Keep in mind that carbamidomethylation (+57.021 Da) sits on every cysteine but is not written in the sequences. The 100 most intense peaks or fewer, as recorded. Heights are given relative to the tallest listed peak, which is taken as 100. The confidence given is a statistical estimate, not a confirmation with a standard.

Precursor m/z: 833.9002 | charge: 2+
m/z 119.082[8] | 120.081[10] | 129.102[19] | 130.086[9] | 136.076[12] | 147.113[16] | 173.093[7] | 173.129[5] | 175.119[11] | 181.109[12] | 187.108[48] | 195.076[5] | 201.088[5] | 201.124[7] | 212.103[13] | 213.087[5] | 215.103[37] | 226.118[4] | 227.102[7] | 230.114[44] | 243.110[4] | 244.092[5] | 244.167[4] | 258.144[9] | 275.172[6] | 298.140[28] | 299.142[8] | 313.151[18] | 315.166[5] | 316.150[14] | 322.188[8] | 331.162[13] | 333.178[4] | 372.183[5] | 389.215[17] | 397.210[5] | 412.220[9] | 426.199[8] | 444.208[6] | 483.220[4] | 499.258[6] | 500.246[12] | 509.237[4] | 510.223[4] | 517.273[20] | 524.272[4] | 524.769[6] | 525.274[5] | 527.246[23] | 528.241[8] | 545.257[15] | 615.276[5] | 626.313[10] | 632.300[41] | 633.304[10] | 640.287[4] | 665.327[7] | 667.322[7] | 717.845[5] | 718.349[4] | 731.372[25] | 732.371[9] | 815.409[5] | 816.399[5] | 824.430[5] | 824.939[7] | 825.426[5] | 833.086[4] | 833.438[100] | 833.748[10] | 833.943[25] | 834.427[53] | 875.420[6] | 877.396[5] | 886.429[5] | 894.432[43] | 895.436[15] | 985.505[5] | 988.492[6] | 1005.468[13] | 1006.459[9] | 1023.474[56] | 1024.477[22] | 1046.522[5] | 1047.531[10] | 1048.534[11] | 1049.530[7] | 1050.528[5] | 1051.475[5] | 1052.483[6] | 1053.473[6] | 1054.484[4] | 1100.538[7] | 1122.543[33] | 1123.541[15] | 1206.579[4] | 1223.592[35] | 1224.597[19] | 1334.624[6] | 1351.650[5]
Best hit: DVTQTVEYVDQNQK
Probability correct: 99%
Modified residues: none | Molecular formula: C70H111N19O28 | Calculated monoisotopic mass: 1665.7846 Da | Mass error: +0.8 ppm | Matched intensity: 62% | Backbone bonds with an ion: 12 of 13 | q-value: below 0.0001 | From protein: RNA helicase (Esi_0186_0022, D8LH21) | Order not shown by the fragments: D1-V2
Annotation:
129.102 y1-H2O
130.086 y1-NH3
136.076 immonium Y
147.113 y1
173.129 internal VT-CO
187.108 a2
201.124 internal VT
212.103 internal TQ-H2O
215.103 b2
230.114 internal TQ
243.110 internal QN
244.092 internal DQ
258.144 y2-NH3
275.172 y2
298.140 b3-H2O
299.142 b3-H2O isotope
313.151 internal TQT-H2O
316.150 b3
331.162 internal TQT
389.215 y3
426.199 b4-H2O
444.208 b4
500.246 y4-NH3
517.273 y4
527.246 b5-H2O
545.257 b5
615.276 y5-NH3
626.313 b6-H2O
632.300 y5
633.304 y5 isotope
667.322 y11-H2O(2+)
717.845 y12-H2O(2+)
718.349 y12-H2O(2+) isotope
731.372 y6
732.371 y6 isotope
894.432 y7
895.436 y7 isotope
1005.468 y8-H2O
1023.474 y8
1024.477 y8 isotope
1122.543 y9
1123.541 y9 isotope
1223.592 y10
1224.597 y10 isotope
1334.624 y11-NH3
1351.650 y11

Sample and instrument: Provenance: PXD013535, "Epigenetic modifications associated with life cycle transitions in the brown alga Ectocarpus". The sample material stems from Ectocarpus siliculosus. Sample details: strain: Ec32; material: histones from isolated nuclei; extract: acid-extracted histones, SDS-PAGE gel band, protease digest. Enzymatic digestion was performed using trypsin. Precursors were fragmented using HCD; instrument: Q Exactive HF-X.